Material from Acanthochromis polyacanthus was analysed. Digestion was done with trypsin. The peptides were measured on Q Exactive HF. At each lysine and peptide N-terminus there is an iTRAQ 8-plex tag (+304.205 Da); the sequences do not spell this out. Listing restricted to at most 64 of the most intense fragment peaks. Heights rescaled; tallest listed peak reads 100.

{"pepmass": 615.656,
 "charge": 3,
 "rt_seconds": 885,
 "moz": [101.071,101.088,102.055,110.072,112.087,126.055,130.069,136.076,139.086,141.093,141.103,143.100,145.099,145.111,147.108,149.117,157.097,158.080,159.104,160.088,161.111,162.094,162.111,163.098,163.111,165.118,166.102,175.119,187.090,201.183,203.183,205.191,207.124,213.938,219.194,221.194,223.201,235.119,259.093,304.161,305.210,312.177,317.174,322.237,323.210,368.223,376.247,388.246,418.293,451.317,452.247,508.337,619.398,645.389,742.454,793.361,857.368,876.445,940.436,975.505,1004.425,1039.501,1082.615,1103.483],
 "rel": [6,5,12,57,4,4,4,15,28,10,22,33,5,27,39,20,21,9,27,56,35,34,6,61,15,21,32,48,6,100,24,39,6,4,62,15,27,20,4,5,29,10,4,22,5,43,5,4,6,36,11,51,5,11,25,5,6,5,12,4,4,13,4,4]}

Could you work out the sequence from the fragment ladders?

Precursor: m/z 615.656; charge: 3+; neutral mass: 1843.946 Da.

Start at 19.018 (water plus a proton) and follow the y series from the C-terminus:
y1 451.317: +432.299 = K(+304.21)
y2 508.337: +57.020 = G
y3 645.389: +137.052 = H
y4 742.454: +97.065 = P
Final y -> MH+: 1102.50 = an unassigned stretch

From the N-terminus, the b series, with one proton (1.007) as its origin:
b1 452.247: +451.240 = M(+15.99) with the terminal +304.21
b(n) 857.368: +405.121 = an unassigned stretch
b(n) 1004.425: +147.057 = F

Between the cleavages of b 1004.425 and y 742.454, by the precursor mass: 99.08 = V

These steps get as far as M(ox)(405.121 Da)FVPHGK, leaving the gaps open.

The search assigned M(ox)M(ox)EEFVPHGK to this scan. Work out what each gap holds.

405.121 = M(ox)EE (calculated 405.121)
The whole peptide comes to 1843.942 Da, against 1843.946 measured.

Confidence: 99%
Labelled peaks: y1 = 451.317; y2 = 508.337; y3 = 645.389; y4 = 742.454; b1 = 452.247; b4 = 857.368; b5 = 1004.425; b5-CH4SO = 940.436; b6-CH4SO = 1039.501; imm(E) = 102.055; imm(H) = 110.072; cleaved tag = 305.210